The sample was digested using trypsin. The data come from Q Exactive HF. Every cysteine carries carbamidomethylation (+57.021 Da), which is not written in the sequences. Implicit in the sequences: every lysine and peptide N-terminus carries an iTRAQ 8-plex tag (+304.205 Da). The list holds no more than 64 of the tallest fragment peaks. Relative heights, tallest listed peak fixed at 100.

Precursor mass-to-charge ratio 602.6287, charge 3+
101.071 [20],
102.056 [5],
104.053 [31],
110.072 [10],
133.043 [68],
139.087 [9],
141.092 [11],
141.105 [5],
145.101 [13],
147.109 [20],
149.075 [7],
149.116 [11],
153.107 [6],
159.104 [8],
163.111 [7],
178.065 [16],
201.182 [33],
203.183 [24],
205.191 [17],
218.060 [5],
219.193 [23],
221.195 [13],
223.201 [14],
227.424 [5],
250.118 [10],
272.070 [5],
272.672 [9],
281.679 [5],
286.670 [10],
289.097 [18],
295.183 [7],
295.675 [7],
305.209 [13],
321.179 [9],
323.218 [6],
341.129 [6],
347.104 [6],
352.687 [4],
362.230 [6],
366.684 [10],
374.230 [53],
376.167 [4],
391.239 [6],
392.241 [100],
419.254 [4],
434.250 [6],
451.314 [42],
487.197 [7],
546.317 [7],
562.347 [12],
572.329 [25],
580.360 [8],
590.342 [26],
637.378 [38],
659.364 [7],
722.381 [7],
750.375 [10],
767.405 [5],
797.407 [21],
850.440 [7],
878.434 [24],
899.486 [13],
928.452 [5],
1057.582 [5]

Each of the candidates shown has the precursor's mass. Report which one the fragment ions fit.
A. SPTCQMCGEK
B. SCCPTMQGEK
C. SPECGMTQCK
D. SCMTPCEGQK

Candidate A. Per candidate, the matched b and y ions number 9 for A, 4 for B, 2 for C and 2 for D.

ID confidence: 99%
Matched peaks: Imm-Q at 101.07, Imm-E at 102.06, Imm-M at 104.05, Imm-C(cam) at 133.04, y2-H2O++ at 281.68, tag ion at 305.21, b1+ at 392.24, y1+ at 451.31, int PTCQ at 487.20, a3+ at 562.35, b3-H2O+ at 572.33, y2+ at 580.36, b3+ at 590.34, y3+ at 637.38, a4+ at 722.38, b4+ at 750.38, y4+ at 797.41, a5+ at 850.44, b5+ at 878.43, y5+ at 928.45